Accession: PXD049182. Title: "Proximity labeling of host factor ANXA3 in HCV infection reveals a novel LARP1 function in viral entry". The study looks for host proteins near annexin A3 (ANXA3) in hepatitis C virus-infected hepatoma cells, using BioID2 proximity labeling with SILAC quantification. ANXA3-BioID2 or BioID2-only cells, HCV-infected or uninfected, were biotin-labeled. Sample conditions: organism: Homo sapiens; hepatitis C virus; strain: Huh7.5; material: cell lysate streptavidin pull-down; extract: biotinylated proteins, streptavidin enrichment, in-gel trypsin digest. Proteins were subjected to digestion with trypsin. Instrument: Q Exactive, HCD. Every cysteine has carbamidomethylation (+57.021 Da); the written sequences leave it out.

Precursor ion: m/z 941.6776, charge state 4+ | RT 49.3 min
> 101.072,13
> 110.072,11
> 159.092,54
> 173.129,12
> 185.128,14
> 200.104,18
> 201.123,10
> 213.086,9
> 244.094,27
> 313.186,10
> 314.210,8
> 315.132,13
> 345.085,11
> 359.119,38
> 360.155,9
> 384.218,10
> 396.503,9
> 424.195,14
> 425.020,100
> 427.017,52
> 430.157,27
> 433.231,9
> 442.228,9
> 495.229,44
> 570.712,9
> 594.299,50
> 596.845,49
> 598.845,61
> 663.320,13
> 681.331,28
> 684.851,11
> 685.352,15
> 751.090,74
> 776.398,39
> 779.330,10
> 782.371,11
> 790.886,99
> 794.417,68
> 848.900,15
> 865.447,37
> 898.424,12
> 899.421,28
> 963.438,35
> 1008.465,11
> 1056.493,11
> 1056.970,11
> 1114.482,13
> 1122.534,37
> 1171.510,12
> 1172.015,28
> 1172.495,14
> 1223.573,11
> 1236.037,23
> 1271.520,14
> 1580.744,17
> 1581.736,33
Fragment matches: [(185.128, "y1"), (313.186, "y2"), (442.228, "y3"), (1122.534, "y9"), (684.851, "y11^2"), (1580.744, "y13"), (790.886, "y13^2"), (963.438, "y16^2"), (1056.493, "y17^2"), (1171.510, "y19^2"), (424.195, "b5"), (495.229, "b6"), (594.299, "b7"), (681.331, "b8"), (794.417, "b9"), (865.447, "b10"), (433.231, "b10^2"), (1223.573, "b13"), (782.371, "y13-NH3^2"), (663.320, "b8-H2O"), (776.398, "b9-H2O"), (173.129, "internal SI-CO"), (200.104, "internal AQ"), (201.123, "internal SI"), (213.086, "internal DP"), (244.094, "internal QD"), (315.132, "internal AQD"), (359.119, "internal QDD"), (360.155, "internal PDF"), (430.157, "internal AQDD"), (101.072, "imm(Q)"), (110.072, "imm(H)"), (159.092, "imm(W)"), (685.352, "y11^2 iso1"), (1172.015, "y19^2 iso1")]
Putative peptide: ASAGHAVSIAQDDAGADDWETDPDFVNDVSEK(+8)EQR(+10) (90%)
Mods: a heavy SILAC label on K32 and a heavy SILAC label on R35; Theoretical neutral mass: 3762.6637 Da; Error: +4.7 ppm; Explained intensity: 60%; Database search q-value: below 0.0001; From protein: Src substrate cortactin (CTTN, Q14247); Position in protein: 4-38; Order not fixed by the main ion series: A1-H5, Q11-D13, A14-A16, E20-D22, P23-D24, F25-V26, N27-K32